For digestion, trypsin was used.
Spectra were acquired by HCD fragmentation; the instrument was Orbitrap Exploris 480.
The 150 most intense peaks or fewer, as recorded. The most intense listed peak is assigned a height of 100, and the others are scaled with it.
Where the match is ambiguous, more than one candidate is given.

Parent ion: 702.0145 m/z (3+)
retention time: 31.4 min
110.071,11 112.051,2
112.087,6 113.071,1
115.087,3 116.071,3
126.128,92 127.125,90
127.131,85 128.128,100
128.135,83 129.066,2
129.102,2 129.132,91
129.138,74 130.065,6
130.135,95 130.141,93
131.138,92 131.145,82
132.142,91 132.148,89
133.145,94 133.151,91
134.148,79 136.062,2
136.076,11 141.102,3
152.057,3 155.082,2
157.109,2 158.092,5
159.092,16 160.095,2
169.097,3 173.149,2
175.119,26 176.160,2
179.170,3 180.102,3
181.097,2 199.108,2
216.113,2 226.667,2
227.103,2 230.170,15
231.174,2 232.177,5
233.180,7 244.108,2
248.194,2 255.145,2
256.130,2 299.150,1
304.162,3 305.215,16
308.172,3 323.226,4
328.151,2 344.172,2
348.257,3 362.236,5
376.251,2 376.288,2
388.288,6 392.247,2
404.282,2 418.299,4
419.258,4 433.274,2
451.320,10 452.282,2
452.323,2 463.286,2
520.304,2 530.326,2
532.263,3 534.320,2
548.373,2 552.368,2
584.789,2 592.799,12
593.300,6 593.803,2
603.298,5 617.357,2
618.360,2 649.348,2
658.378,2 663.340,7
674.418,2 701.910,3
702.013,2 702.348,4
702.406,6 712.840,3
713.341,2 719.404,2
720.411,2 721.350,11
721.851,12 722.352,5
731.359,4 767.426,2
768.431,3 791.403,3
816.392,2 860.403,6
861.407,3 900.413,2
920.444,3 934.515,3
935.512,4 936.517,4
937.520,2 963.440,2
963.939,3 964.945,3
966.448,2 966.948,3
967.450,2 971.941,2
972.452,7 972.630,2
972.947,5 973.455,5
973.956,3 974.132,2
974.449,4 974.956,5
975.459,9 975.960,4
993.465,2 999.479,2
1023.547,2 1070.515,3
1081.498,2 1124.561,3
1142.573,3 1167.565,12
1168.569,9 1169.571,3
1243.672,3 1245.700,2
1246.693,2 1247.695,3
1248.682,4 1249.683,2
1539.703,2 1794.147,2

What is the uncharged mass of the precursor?
Take the m/z, subtract 1.00728, multiply what remains by 3, and you get 2103.022 Da.

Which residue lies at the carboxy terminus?
That is arginine (R).

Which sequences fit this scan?
(+304.21)-GWDQEPAREQAGGGWR
Certainty: near certain

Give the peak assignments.
imm(R-NH3): 112.087
tag reporter: 126.128
tag reporter: 127.125
tag reporter: 127.131
tag reporter: 128.128
tag reporter: 128.135
tag reporter: 129.132
tag reporter: 129.138
tag reporter: 130.135
tag reporter: 130.141
tag reporter: 131.138
tag reporter: 131.145
tag reporter: 132.142
tag reporter: 132.148
tag reporter: 133.145
tag reporter: 133.151
tag reporter: 134.148
y1-H2O: 157.109
y1-NH3: 158.092
imm(W): 159.092
imm(W)+i: 160.095
y1: 175.119
intact tag: 305.215
y2-NH3: 344.172
b1: 362.236
y5: 532.263
y11^2: 592.799
y11^2+i: 593.300
y11^2+2i: 593.803
y6: 603.298
b3: 663.340
p^3: 702.013
p^3+i: 702.348
y13-NH3^2: 712.840
y13-NH3^2+i: 713.341
y13^2: 721.350
y13^2+i: 721.851
y13^2+2i: 722.352
y7: 731.359
b4: 791.403
y8: 860.403
y8+i: 861.407
b5: 920.444
b6-H2O: 999.479
b7-H2O: 1070.515
y11-NH3: 1167.565
y11-NH3+i: 1168.569
y11-NH3+2i: 1169.571
y14-NH3: 1539.703